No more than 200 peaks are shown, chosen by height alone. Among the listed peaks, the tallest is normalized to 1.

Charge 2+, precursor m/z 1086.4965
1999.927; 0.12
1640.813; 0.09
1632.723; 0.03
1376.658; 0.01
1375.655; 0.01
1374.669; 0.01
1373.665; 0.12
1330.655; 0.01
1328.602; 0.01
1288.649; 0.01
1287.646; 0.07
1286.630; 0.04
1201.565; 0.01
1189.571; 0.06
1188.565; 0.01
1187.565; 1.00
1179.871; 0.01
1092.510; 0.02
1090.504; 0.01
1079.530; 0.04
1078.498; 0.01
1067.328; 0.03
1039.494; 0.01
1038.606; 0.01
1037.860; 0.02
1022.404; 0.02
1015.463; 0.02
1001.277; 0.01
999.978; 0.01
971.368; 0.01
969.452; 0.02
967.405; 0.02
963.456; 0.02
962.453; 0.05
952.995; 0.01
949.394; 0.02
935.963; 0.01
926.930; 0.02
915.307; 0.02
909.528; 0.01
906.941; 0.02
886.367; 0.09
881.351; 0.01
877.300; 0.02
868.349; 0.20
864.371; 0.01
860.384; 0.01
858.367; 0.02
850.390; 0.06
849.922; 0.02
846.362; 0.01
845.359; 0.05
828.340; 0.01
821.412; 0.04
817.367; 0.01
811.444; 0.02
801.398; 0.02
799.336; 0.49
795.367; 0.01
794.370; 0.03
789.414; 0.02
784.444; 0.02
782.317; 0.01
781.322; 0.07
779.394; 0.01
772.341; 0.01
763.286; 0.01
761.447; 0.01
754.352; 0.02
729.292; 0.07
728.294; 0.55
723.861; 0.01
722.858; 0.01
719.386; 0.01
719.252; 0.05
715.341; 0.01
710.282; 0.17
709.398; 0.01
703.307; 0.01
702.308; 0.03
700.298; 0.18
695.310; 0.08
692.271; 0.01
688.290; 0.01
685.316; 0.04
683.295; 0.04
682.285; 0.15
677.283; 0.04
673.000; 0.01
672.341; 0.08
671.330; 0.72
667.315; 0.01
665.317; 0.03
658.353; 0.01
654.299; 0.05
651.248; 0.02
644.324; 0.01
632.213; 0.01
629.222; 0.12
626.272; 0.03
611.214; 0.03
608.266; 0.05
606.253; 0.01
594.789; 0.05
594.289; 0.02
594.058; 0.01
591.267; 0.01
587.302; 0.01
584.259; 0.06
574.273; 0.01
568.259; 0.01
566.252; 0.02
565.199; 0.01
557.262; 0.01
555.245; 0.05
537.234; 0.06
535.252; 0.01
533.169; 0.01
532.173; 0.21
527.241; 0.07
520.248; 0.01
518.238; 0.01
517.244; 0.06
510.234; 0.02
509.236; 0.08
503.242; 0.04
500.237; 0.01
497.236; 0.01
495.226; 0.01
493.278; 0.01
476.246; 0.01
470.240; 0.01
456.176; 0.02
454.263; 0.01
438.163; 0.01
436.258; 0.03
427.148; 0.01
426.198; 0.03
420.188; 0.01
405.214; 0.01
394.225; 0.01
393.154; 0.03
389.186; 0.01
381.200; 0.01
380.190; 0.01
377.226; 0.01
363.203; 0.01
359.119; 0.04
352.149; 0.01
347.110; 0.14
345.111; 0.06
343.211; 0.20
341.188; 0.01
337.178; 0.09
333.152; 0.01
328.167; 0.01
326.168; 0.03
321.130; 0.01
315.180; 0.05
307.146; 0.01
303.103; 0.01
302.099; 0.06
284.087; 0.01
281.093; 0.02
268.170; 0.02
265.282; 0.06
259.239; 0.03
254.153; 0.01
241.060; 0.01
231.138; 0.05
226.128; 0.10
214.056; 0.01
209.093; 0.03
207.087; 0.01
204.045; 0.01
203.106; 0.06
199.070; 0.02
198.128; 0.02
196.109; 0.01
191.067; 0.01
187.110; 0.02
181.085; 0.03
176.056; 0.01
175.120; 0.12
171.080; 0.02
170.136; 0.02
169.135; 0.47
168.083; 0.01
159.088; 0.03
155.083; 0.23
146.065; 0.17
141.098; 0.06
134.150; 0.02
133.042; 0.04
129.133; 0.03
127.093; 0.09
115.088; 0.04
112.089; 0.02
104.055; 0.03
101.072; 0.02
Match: [Acetyl]-MEGDGPVASVPQYQPAC[Carbamidomethyl]PAR (firm)
Explained intensity: 57%; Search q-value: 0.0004; Protein: Protein N-terminal glutamine amidohydrolase (LOC103158908, A0A3L7IR54); Organism: Cricetulus griseus; Neutral mass: 2170.978 Da; Residues the ladder does not order: E2-G3, D4-G5, Y13-Q14, P18-A19
Peak annotations: 1187.565 y10 | 671.330 y6 | 728.294 b7 | 799.336 b8 | 155.083 GP internal | 532.173 b5 | 343.211 y3 | 868.349 b9-H2O | 700.298 a7 | 146.065 a1 | 710.282 b7-H2O | 1373.665 y12 | 175.120 y1 | 629.222 b6 | 1640.813 y15 | 886.367 b9 | 781.322 b8-H2O | 729.292 b7 M+1 | 517.244 PQYQ internal | 302.099 EGD internal | 654.299 y6-NH3 | 962.453 y8 | 133.042 imm. C(cam) | 1286.630 y11 | 359.119 EGDG internal | 503.242 y4 | 611.214 b6-H2O | 104.055 imm. M | 129.133 reporter | 134.150 reporter | 187.110 SV internal | 101.072 imm. Q | 594.289 y10 2+ | 858.367 a9 | 926.930 y18-NH3 2+ | 963.456 y8 M+1 | 906.941 y17 2+ | 967.405 b10-H2O | 1188.565 y10 M+1 | 574.273 y5 | 1374.669 y12 M+1 | 1090.504 y9 | 284.087 EGD-H2O internal | 303.103 EGD internal M+1 | 999.978 y19 2+ | 722.858 y13 2+ | 557.262 y5-NH3 | 389.186 PQY internal | 254.153 GPV internal | 420.188 QYQ internal

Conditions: The material is from Cricetulus griseus. The sample: run type: fraction series; strain: CHO-K1 GS; material: cells; extract: tryptic peptides, high pH reversed-phase fraction; fraction: fraction 1. Proteolytic enzyme: trypsin. The measurements were made on timsTOF Pro.